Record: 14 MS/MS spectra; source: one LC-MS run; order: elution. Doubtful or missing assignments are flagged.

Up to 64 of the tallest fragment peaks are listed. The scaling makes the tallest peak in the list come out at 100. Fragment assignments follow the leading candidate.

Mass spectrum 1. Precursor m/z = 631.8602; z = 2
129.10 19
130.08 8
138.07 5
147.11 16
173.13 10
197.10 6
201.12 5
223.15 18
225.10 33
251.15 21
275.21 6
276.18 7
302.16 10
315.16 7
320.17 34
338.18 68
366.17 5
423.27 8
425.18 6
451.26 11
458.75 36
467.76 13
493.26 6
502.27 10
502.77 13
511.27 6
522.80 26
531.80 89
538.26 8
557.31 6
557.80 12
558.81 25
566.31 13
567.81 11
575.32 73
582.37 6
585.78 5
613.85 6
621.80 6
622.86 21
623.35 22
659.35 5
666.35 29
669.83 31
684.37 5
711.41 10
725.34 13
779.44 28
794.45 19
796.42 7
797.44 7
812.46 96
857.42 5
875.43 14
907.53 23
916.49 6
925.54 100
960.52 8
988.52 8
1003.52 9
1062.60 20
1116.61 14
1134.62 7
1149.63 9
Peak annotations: 147.11 -> y1, 275.21 -> y2, 582.37 -> y4, 711.41 -> y5, 812.46 -> y6, 925.54 -> y7, 1062.60 -> y8, 531.80 -> y8^2, 1149.63 -> y9, 575.32 -> y9^2, 201.12 -> b2, 338.18 -> b3, 451.26 -> b4, 875.43 -> b7, 988.52 -> b8, 1116.61 -> b9, 558.81 -> b9^2, 129.10 -> y1-H2O, 130.08 -> y1-NH3, 794.45 -> y6-H2O, 907.53 -> y7-H2O, 522.80 -> y8-H2O^2, 566.31 -> y9-H2O^2, 320.17 -> b3-H2O, 857.42 -> b7-H2O, 173.13 -> a2, 423.27 -> a4, 960.52 -> a8, 622.86 -> precursor-H2O^2, 197.10 -> int. SH-CO, 223.15 -> int. HL-CO, 225.10 -> int. SH, 251.15 -> int. HL, 425.18 -> int. TEH[Carbamidomethyl], 538.26 -> int. LTEH[Carbamidomethyl], 623.35 -> precursor-H2O^2+i
Candidates, best first:
1) ISHLTEH[Carbamidomethyl]LKK 75%

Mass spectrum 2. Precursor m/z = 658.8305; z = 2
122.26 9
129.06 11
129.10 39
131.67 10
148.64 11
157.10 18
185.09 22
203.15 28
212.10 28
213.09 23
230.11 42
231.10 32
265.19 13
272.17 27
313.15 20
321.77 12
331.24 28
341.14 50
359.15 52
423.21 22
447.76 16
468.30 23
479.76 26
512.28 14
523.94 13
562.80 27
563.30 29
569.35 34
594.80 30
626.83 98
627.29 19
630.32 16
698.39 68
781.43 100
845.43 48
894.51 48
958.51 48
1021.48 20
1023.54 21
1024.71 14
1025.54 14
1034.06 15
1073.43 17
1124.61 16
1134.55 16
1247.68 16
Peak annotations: 203.15 -> y1, 331.24 -> y2, 468.30 -> y3, 569.35 -> y4, 698.39 -> y5, 845.43 -> y6, 423.21 -> y6^2, 958.51 -> y7, 479.76 -> y7^2, 594.80 -> y9^2, 630.32 -> y10^2, 129.06 -> b2, 230.11 -> b3, 359.15 -> b4, 781.43 -> y6-CH4SO, 894.51 -> y7-CH4SO, 447.76 -> y7-CH4SO^2, 562.80 -> y9-CH4SO^2, 212.10 -> b3-H2O, 341.14 -> b4-H2O, 626.83 -> precursor-CH4SO^2, 213.09 -> int. TE-H2O, 231.10 -> int. TE, 563.30 -> y9-CH4SO^2+i
Candidates, best first:
1) GATELM[Oxidation]ETHKR[Dimethyl] 85%
2) GATELM[Oxidation]ETHK[Dimethyl]R 5%

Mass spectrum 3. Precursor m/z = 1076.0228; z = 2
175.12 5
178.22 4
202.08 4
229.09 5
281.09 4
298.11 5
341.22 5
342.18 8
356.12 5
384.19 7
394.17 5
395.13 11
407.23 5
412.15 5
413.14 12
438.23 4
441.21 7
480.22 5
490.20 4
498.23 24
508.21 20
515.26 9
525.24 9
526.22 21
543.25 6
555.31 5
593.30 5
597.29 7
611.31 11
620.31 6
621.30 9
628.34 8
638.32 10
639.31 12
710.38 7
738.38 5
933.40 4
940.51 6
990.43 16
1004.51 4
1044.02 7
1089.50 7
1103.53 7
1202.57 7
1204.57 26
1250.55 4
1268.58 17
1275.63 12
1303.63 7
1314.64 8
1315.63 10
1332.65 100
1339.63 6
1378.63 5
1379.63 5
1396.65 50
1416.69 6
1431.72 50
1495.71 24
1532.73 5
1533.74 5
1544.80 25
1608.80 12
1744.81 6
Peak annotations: 407.23 -> y3, 1004.51 -> y8, 1268.58 -> y10, 1339.63 -> y11, 1396.65 -> y12, 1495.71 -> y13, 1608.80 -> y14, 202.08 -> b3, 543.25 -> b7, 1532.73 -> b16, 1744.81 -> b18, 555.31 -> y5-CH4SO, 940.51 -> y8-CH4SO, 1275.63 -> y11-CH4SO, 1332.65 -> y12-CH4SO, 1378.63 -> y12-H2O, 1379.63 -> y12-NH3, 1431.72 -> y13-CH4SO, 1544.80 -> y14-CH4SO, 298.11 -> b4-H2O, 356.12 -> b5-NH3, 412.15 -> b6-H2O, 413.14 -> b6-NH3, 525.24 -> b7-H2O, 526.22 -> b7-NH3, 638.32 -> b8-H2O, 639.31 -> b8-NH3, 738.38 -> b9-NH3, 515.26 -> a7, 1044.02 -> precursor-CH4SO^2, 229.09 -> int. NGG, 341.22 -> int. GGLL, 342.18 -> int. NGGL, 1533.74 -> b16+i
Candidates, best first:
1) GGSNGGLLVGATM[Dioxidation]TQRPDLM[Oxidation]K 40%

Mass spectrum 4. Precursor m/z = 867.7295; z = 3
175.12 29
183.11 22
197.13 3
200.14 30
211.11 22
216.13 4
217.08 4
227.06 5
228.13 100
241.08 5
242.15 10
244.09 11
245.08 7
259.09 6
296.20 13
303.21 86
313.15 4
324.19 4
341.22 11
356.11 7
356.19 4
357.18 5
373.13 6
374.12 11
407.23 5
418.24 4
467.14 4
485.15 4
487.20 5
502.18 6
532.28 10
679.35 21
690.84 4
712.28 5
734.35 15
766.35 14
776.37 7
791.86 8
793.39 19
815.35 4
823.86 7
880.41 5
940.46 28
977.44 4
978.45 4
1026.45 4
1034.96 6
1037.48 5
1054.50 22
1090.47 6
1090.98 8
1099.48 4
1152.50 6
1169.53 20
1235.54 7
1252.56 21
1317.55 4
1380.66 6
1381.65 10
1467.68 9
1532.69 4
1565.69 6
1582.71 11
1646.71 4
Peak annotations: 175.12 -> y1, 303.21 -> y2, 418.24 -> y3, 532.28 -> y4, 679.35 -> y5, 793.39 -> y6, 940.46 -> y7, 1054.50 -> y8, 1169.53 -> y9, 766.35 -> y12^2, 1646.71 -> y13, 823.86 -> y13^2, 880.41 -> y14^2, 228.13 -> b2, 341.22 -> b3, 776.37 -> y6-NH3, 1037.48 -> y8-NH3, 1152.50 -> y9-NH3, 1252.56 -> y10-CH4SO, 1380.66 -> y11-CH4SO, 1467.68 -> y12-CH4SO, 734.35 -> y12-CH4SO^2, 1582.71 -> y13-CH4SO, 791.86 -> y13-CH4SO^2, 815.35 -> y13-NH3^2, 1235.54 -> y20-H2O^2, 211.11 -> b2-NH3, 324.19 -> b3-NH3, 1026.45 -> b17-H2O^2, 200.14 -> a2, 216.13 -> int. SK, 217.08 -> int. DE-CO, 227.06 -> int. DE-H2O, 241.08 -> int. EE-H2O, 242.15 -> int. IQ, 244.09 -> int. QD, 245.08 -> int. DE, 259.09 -> int. EE, 356.11 -> int. DEE-H2O, 356.19 -> int. NIQ, 357.18 -> int. IQD, 373.13 -> int. QDE, 374.12 -> int. DEE, 487.20 -> int. DEEL, 502.18 -> int. QDEE
Candidates, best first:
1) LNIQDEELN[Deamidated]SKM[Oxidation]DNFNFNDKR 90%

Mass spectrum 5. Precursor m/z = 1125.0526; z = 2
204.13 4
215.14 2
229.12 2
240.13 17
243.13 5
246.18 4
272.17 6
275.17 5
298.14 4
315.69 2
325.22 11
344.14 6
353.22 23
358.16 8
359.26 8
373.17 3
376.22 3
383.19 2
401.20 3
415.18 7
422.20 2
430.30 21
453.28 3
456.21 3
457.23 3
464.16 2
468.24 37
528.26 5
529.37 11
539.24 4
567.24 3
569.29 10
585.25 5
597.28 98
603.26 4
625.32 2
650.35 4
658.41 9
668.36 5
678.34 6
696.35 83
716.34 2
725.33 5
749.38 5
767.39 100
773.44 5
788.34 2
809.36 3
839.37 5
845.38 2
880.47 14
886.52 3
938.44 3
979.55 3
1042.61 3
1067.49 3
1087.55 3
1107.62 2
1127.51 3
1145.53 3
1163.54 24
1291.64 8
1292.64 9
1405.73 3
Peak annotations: 204.13 -> y2, 275.17 -> y3, 376.22 -> y4, 539.24 -> y5, 725.33 -> y6, 839.37 -> y7, 938.44 -> y8, 1163.54 -> y11, 1291.64 -> y12, 767.39 -> y14^2, 373.17 -> b4, 603.26 -> b6, 716.34 -> b7, 845.38 -> b8, 1145.53 -> y11-H2O, 298.14 -> b3-H2O, 456.21 -> b5-H2O, 585.25 -> b6-H2O, 401.20 -> int. LGTE, 464.16 -> int. NWM[Dioxidation], 1292.64 -> y12+i
Candidates, best first:
1) DSLGTELEIKPGAVNWM[Dioxidation]TAGK 85%

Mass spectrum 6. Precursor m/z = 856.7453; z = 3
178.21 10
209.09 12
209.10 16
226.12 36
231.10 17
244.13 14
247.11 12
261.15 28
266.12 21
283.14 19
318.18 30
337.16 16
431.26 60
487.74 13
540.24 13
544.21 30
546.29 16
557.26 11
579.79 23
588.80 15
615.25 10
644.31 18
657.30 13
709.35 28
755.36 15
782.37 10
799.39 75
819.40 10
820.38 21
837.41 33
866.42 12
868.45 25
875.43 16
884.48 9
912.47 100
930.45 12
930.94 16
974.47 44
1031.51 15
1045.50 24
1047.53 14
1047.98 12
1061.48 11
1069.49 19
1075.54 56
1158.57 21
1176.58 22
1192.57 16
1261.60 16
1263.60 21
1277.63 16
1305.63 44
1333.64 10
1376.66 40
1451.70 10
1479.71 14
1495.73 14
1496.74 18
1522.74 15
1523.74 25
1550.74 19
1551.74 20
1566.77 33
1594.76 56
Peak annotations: 261.15 -> y2, 318.18 -> y3, 431.26 -> y4, 546.29 -> y5, 709.35 -> y6, 837.41 -> y7, 974.47 -> y8, 487.74 -> y8^2, 1045.50 -> y9, 1192.57 -> y10, 1263.60 -> y11, 557.26 -> b5, 799.39 -> b7, 912.47 -> b8, 1075.54 -> b9, 1176.58 -> b10, 588.80 -> b10^2, 1305.63 -> b11, 1376.66 -> b12, 1523.74 -> b13, 1594.76 -> b14, 866.42 -> b15^2, 930.45 -> b16^2, 1069.49 -> b18^2, 244.13 -> y2-NH3, 819.40 -> y7-H2O, 820.38 -> y7-NH3, 540.24 -> b5-NH3, 782.37 -> b7-NH3, 1158.57 -> b10-H2O, 579.79 -> b10-H2O^2, 644.31 -> b11-H2O^2, 884.48 -> a8, 1277.63 -> a11, 1495.73 -> a13, 1566.77 -> a14, 209.10 -> int. AH, 231.10 -> int. TE, 266.12 -> int. HQ, 337.16 -> int. AHQ, 544.21 -> int. HQYD, 930.94 -> b16^2+i, 1496.74 -> a13+i
Candidates, best first:
1) [Delta:H(2)C(2)]-TGTDRIELYTEAFAHQYDLGNK 70%

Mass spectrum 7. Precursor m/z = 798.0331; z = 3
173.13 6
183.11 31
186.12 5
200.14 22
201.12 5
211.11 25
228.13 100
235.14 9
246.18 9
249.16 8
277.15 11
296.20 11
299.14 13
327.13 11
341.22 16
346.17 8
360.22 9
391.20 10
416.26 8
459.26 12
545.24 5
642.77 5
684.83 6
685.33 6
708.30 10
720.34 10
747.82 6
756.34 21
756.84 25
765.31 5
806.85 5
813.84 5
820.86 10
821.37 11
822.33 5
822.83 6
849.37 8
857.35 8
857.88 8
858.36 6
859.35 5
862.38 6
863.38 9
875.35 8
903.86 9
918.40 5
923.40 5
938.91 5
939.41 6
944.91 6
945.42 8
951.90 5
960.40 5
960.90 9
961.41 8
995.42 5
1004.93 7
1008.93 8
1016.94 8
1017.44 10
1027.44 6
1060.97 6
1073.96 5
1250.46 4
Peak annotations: 246.18 -> y2, 360.22 -> y3, 863.38 -> y14^2, 944.91 -> y15^2, 228.13 -> b2, 341.22 -> b3, 1017.44 -> y16-H2O^2, 211.11 -> b2-NH3, 200.14 -> a2, 391.20 -> int. NLY, 945.42 -> y15^2+i
Candidates, best first:
1) LNLYYVTLTNYDETYQNVK, carrying a calcium ion in place of two protons (+37.947 Da) at an undetermined site 40%

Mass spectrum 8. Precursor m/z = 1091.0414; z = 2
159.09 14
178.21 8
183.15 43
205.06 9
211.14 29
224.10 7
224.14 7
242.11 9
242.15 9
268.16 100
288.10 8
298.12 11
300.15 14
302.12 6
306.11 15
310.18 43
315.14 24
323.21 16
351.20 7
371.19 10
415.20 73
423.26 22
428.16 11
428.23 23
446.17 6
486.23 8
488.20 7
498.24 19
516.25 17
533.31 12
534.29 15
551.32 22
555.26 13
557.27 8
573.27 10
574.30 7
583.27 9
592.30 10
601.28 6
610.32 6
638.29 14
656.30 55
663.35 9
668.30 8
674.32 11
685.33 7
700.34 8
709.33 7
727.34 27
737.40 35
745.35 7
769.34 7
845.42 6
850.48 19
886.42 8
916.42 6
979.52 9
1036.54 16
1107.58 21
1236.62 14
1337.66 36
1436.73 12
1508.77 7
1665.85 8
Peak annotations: 310.18 -> y2, 423.26 -> y3, 551.32 -> y4, 737.40 -> y5, 850.48 -> y6, 979.52 -> y7, 1036.54 -> y8, 1107.58 -> y9, 1236.62 -> y10, 1337.66 -> y11, 1436.73 -> y12, 1665.85 -> y15, 211.14 -> b2, 268.16 -> b3, 415.20 -> b4, 516.25 -> b5, 573.27 -> b6, 674.32 -> b7, 745.35 -> b8, 533.31 -> y4-H2O, 534.29 -> y4-NH3, 351.20 -> b4-CH4SO, 498.24 -> b5-H2O, 555.26 -> b6-H2O, 610.32 -> b7-CH4SO, 656.30 -> b7-H2O, 727.34 -> b8-H2O, 183.15 -> a2, 205.06 -> int. GM[Oxidation], 242.15 -> int. QI, 288.10 -> int. GM[Oxidation]T-H2O, 300.15 -> int. GEL, 306.11 -> int. GM[Oxidation]T, 315.14 -> int. WQ, 371.19 -> int. AGEL, 428.23 -> int. LWQ, 486.23 -> int. GELW, 557.27 -> int. ELWQ, 159.09 -> Imm-W
Candidates, best first:
1) [Delta:H(2)C(2)]-LAGM[Oxidation]TGTAVTEAGELWQIYK 90%

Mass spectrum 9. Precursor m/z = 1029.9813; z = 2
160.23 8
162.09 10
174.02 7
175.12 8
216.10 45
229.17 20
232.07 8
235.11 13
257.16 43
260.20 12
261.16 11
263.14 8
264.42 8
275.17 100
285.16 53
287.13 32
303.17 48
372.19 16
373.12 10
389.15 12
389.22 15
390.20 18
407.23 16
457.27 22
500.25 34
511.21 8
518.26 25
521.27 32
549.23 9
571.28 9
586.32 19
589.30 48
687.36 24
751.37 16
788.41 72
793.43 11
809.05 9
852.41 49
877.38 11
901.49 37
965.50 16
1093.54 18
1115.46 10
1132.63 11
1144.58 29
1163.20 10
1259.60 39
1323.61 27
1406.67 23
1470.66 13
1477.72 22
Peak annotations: 260.20 -> y2, 407.23 -> y3, 521.27 -> y4, 751.37 -> y6, 852.41 -> y7, 965.50 -> y8, 1093.54 -> y10, 1323.61 -> y12, 1470.66 -> y13, 303.17 -> b2, 390.20 -> b3, 518.26 -> b4, 589.30 -> b5, 457.27 -> y4-CH4SO, 586.32 -> y5-CH4SO, 687.36 -> y6-CH4SO, 788.41 -> y7-CH4SO, 901.49 -> y8-CH4SO, 1144.58 -> y11-CH4SO, 1259.60 -> y12-CH4SO, 1406.67 -> y13-CH4SO, 1477.72 -> y14-CH4SO, 285.16 -> b2-H2O, 372.19 -> b3-H2O, 500.25 -> b4-H2O, 571.28 -> b5-H2O, 275.17 -> a2, 216.10 -> int. SQ, 235.11 -> int. FS, 287.13 -> int. SQA
Candidates, best first:
1) [Acetyl]-LFSQAFDDGAITTENM[Oxidation]LK 90%

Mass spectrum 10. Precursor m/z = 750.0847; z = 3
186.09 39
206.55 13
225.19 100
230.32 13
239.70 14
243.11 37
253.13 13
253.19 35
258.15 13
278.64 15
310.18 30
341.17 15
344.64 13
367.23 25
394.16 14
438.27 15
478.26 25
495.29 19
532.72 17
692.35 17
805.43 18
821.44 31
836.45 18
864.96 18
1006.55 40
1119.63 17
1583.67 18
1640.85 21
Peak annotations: 310.18 -> y2, 836.45 -> y7, 1006.55 -> y9, 1119.63 -> y10, 253.19 -> b2, 367.23 -> b3, 438.27 -> b4, 495.29 -> b5, 478.26 -> b5-NH3, 225.19 -> a2, 186.09 -> int. NA, 243.11 -> int. NAG
Candidates, best first:
1) [Delta:H(2)C(2)]-ILNAGIPVMGHLGLTPQSIYK 40%

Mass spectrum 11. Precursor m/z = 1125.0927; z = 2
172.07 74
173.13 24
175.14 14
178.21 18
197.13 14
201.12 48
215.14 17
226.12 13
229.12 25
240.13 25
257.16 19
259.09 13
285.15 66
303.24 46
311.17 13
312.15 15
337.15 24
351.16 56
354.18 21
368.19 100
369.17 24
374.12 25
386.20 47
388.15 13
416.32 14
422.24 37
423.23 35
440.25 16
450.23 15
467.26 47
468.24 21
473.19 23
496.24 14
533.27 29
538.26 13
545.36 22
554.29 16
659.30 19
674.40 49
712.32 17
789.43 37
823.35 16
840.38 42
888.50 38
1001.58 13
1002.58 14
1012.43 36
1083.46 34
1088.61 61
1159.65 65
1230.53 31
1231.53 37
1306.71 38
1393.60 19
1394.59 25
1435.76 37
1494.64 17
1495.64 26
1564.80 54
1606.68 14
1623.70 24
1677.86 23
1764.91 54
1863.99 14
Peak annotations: 175.14 -> y1, 303.24 -> y2, 416.32 -> y3, 545.36 -> y4, 674.40 -> y5, 789.43 -> y6, 888.50 -> y7, 1001.58 -> y8, 1088.61 -> y9, 1159.65 -> y10, 1306.71 -> y11, 1435.76 -> y12, 1564.80 -> y13, 1764.91 -> y15, 1863.99 -> y16, 172.07 -> b2, 285.15 -> b3, 386.20 -> b4, 368.19 -> b4-H2O, 369.17 -> b4-NH3, 467.26 -> b5-H2O, 468.24 -> b5-NH3, 554.29 -> b6-H2O, 257.16 -> a3, 173.13 -> int. TV-CO, 197.13 -> int. IT-H2O, 201.12 -> int. TV, 215.14 -> int. IT, 259.09 -> int. EE, 374.12 -> int. DEE, 473.19 -> int. VDEE, 1002.58 -> y8+i
Candidates, best first:
1) GNITVSIEEFASIVDEEIKK[Dimethyl] 50%
2) GNITVSIEEFASIVDEEIK[Dimethyl]K 40%

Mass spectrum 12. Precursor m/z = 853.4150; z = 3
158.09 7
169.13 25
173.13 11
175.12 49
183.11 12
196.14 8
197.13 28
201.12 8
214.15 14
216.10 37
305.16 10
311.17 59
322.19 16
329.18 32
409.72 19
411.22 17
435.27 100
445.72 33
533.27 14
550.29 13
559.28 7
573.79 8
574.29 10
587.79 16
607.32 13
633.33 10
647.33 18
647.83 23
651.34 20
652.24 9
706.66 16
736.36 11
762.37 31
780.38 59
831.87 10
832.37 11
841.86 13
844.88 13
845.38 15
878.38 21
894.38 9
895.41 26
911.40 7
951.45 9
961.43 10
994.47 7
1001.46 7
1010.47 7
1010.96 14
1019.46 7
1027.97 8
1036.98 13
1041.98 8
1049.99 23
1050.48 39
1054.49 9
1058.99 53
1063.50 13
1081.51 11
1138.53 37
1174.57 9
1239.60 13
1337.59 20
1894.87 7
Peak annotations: 175.12 -> y1, 322.19 -> y2, 435.27 -> y3, 550.29 -> y4, 651.34 -> y5, 780.38 -> y6, 895.41 -> y7, 994.47 -> y8, 1081.51 -> y9, 1138.53 -> y10, 911.40 -> y16^2, 1010.47 -> y18^2, 1058.99 -> y19^2, 201.12 -> b2, 329.18 -> b3, 1174.57 -> b11, 158.09 -> y1-NH3, 305.16 -> y2-NH3, 533.27 -> y4-NH3, 633.33 -> y5-H2O, 762.37 -> y6-H2O, 878.38 -> y7-NH3, 1063.50 -> y9-H2O, 1001.46 -> y18-H2O^2, 1049.99 -> y19-H2O^2, 1050.48 -> y19-NH3^2, 183.11 -> b2-H2O, 311.17 -> b3-H2O, 173.13 -> a2, 169.13 -> int. PV-CO, 197.13 -> int. PV, 216.10 -> int. SQ, 1010.96 -> y18^2+i
Candidates, best first:
1) ISQIPVVDINGFVGSVDETDLFR plus a calcium ion in place of two protons (+37.947 Da), site not determined 90%

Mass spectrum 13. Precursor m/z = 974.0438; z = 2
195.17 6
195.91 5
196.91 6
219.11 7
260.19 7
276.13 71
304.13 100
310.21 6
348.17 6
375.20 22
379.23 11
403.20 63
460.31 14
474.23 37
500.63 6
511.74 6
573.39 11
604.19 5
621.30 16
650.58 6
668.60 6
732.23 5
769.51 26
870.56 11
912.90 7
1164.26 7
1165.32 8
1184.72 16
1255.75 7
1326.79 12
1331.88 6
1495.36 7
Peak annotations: 260.19 -> y2, 460.31 -> y4, 573.39 -> y5, 769.51 -> y7, 870.56 -> y8, 1184.72 -> y12, 1255.75 -> y13, 1326.79 -> y14, 304.13 -> b2, 403.20 -> b3, 474.23 -> b4, 621.30 -> b5, 276.13 -> a2, 375.20 -> a3, 219.11 -> int. AF, 310.21 -> int. PVL
Candidates, best first:
1) [Delta:H(2)C(2)]-NYVAFAAGSGITPVLSILK 90%

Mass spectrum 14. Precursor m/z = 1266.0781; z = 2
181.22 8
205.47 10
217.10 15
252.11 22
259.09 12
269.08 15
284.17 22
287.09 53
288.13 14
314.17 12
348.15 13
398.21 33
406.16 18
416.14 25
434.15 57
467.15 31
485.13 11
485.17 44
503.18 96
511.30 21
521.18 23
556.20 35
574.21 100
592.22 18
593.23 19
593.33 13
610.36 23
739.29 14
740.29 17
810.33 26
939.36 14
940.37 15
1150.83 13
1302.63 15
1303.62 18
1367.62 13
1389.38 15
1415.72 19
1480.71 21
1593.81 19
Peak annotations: 284.17 -> y2, 398.21 -> y3, 511.30 -> y4, 610.36 -> y5, 287.09 -> b2, 434.15 -> b3, 521.18 -> b4, 592.22 -> b5, 739.29 -> b6, 810.33 -> b7, 593.33 -> y5-NH3, 1302.63 -> y11-CH4SO, 1415.72 -> y12-CH4SO, 269.08 -> b2-H2O, 416.14 -> b3-H2O, 503.18 -> b4-H2O, 574.21 -> b5-H2O, 259.09 -> a2, 406.16 -> a3, 252.11 -> int. NH, 314.17 -> int. AEI, 348.15 -> int. FAE, 1303.62 -> y11-CH4SO+i
Candidates, best first:
1) [Acetyl]-EDFSAFAEILEEM[Oxidation]TSYVLNHK 90%

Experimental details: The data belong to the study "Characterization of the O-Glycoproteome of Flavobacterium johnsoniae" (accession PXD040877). Taxonomy: Flavobacterium johnsoniae UW101. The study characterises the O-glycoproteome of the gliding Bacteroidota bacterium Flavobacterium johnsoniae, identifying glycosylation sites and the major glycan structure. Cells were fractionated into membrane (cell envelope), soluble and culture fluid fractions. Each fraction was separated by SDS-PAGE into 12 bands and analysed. Conditions of this sample: strain: UW101; material: soluble fraction; extract: SDS-PAGE gel bands, trypsin digest. Proteolytic enzyme: trypsin. Which instrument? Orbitrap Fusion Lumos.